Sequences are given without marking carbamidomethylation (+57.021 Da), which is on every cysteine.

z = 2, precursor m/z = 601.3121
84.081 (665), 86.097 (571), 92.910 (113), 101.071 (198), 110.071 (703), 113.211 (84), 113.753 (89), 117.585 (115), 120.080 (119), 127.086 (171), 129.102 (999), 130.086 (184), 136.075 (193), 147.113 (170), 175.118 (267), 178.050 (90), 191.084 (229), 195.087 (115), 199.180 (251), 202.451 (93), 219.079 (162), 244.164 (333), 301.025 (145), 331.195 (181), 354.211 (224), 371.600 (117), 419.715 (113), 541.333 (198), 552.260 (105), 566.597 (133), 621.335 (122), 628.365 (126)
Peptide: M[+15.9949]AQNLSPISPK - near certain
Modifications: oxidation on M1; Calculated mass: 1200.6173 Da; Intensity explained: 54%; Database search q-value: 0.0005; Protein: Uncharacterized protein (NITMOv2_4842, A0A0K2GJS9); Species: Nitrospira moscoviensis; Observed mass: 1200.610 Da; Order taken from the database: M1-A2, Q3-L5, P7-I8
Peak identities:
84.081 665 Imm-K-17
86.097 571 Imm-L/I
92.910 113 ?
101.071 198 Imm-Q
110.071 703 ?
113.211 84 ?
113.753 89 ?
117.585 115 ?
120.080 119 ?
127.086 171 ?
129.102 999 y1-18
130.086 184 y1-17
136.075 193 ?
147.113 170 y1
175.118 267 ?
178.050 90 ?
191.084 229 a2
195.087 115 ?
199.180 251 ?
202.451 93 ?
219.079 162 b2
244.164 333 y2
301.025 145 ?
331.195 181 y3
354.211 224 ?
371.600 117 ?
419.715 113 ?
541.333 198 y5
552.260 105 ?
566.597 133 ?
621.335 122 ?
628.365 126 y6

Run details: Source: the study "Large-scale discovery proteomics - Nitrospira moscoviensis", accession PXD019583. Organism: Nitrospira moscoviensis. Digestion enzyme: trypsin. What were the spectra measured on? Q Exactive.